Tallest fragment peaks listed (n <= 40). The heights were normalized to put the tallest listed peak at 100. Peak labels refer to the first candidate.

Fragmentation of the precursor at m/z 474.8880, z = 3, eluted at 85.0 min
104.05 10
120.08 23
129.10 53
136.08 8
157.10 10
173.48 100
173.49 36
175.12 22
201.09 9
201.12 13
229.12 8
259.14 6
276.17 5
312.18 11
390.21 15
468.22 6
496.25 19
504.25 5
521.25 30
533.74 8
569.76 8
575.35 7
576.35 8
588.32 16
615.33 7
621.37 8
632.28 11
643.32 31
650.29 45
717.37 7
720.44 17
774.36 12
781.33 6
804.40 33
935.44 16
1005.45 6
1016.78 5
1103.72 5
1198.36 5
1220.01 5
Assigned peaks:
  175.12 y1 +R
  312.18 y2 +H
  588.32 y4 +IY
  717.37 y5 +E
  804.40 y6 +S
  935.44 y7 +M
  468.22 y7^2
  533.74 y8^2 +M
  157.10 b2 +GV
  129.10 a2
  104.05 immonium M
  136.08 immonium Y
Proposed peptides:
#1 GVEAMMSEIYHR 0.99
PTMs: none
Formula: C60H95N17O19S2
Error: -0.7 ppm
Matched intensity: 31%
Backbone bonds with an ion: 8 of 11
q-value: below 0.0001
Source protein: Peptidase C1A papain C-terminal domain-containing protein (CHLRE_02g119900v5, A0A2K3E3Q4)
Position in protein: 214-225
Species: Chlamydomonas reinhardtii
Precursor neutral mass: 1421.642 Da
Residues the ladder does not order: G1-V2, E3-A4, I9-Y10
Further peaks fit a co-eluting peptide: KGFYFMEMNTR/3 at m/z 475.22, with y2 276.17, y3 390.21, b4 496.25, y4 521.25, b5 643.32, y5 650.29, b6 774.36, y6 781.33

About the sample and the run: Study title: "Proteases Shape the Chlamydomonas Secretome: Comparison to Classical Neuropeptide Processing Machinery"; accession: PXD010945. Origin (species): Chlamydomonas reinhardtii. Recorded for this sample: material: soluble secretome of mating gametes; extract: SDS-PAGE gel slice, tryptic digest. The peptides come from proteins digested with trypsin. These are HCD spectra acquired on Orbitrap Fusion.